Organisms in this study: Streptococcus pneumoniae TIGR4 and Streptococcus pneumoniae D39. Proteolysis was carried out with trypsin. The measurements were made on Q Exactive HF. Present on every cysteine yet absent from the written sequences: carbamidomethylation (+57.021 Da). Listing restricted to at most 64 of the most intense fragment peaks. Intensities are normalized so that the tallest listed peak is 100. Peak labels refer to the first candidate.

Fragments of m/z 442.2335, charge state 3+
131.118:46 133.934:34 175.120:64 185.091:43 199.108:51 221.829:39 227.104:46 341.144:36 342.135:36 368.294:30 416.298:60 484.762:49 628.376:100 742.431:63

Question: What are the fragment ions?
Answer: 175.120: y1 | 416.298: y3 | 628.376: y5 | 742.431: y6 | 484.762: y8++ | 199.108: int PE-CO | 227.104: int PE | 341.144: int QDP

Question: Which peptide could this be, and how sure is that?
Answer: {"IQDPENPDLKR": 0.99}